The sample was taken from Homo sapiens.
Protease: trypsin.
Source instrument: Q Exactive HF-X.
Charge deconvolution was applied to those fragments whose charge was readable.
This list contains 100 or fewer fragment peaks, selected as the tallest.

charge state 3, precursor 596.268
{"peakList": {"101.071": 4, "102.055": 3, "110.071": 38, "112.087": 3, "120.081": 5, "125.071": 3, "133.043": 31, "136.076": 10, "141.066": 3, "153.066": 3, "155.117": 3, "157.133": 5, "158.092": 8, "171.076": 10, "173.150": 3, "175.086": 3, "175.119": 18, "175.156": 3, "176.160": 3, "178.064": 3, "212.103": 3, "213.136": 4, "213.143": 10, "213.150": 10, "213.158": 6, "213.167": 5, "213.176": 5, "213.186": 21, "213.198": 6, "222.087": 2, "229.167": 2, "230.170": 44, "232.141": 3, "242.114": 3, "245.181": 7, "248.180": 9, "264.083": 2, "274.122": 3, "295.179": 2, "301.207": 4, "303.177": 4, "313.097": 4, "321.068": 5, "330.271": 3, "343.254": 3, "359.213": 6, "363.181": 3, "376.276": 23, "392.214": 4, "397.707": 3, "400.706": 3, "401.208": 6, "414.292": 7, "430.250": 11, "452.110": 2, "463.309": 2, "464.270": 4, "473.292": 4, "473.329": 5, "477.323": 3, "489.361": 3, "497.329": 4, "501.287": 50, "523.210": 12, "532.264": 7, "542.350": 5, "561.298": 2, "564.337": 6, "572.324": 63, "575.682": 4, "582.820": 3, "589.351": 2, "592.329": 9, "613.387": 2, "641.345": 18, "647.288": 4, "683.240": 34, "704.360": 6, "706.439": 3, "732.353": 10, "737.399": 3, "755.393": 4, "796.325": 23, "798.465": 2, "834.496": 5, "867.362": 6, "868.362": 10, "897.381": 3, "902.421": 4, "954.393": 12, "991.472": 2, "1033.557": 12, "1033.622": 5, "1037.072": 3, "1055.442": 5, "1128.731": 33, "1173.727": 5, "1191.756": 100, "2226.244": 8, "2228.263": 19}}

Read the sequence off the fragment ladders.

For the precursor at m/z 596.268 in charge state 3+, the neutral mass is 1785.782 Da.

Take water plus a proton (19.018) as the start and read the y series from the C-terminus:
y1 175.119: +156.101 = R
y2 232.141: +57.022 = G
y3 363.181: +131.040 = M
y4 523.210: +160.029 = C(+57.02)
y5 683.240: +160.030 = C(+57.02)
y6 796.325: +113.085 = L/I
y7 867.362: +71.037 = A
y8 954.393: +87.031 = S
y9 1055.442: +101.049 = T
Difference between MH+ and the last y ion: 731.35 = a gap (residues unknown)

b ladder, read from the N-terminal end, beginning with a proton (1.007):
b1 359.213: +358.206 = E with the terminal +229.16
b2 430.250: +71.037 = A
b3 501.287: +71.037 = A
b4 572.324: +71.037 = A
b5 732.353: +160.029 = C(+57.02)
b? 991.472: +259.119 = a gap, perhaps C(+57.02) + V, or M + Q

Peptide matched to the spectrum: (tmt)-EAAAC(cam)TSALC(cam)C(cam)MGR, computed mass 1785.783 Da. The masses do not tell L from I, so that choice is not read from the ladders.

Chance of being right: 0.99
Ion assignments: imm. E at 102.06, imm. R-NH3 at 112.09, imm. C(cam) at 133.04, y(1)-NH3 at 158.09, y(1) at 175.12, whole tag at 230.17, y(2) at 232.14, b(1) at 359.21, y(3) at 363.18, b(2) at 430.25, internal C(cam)C(cam)M at 452.11, a(3) at 473.29, b(3) at 501.29, y(4) at 523.21, b(4) at 572.32, y(5) at 683.24, a(5) at 704.36, b(5) at 732.35, y(6) at 796.33, y(7) at 867.36, b(7)-H2O at 902.42, y(8) at 954.39, b(8) at 991.47, y(9) at 1055.44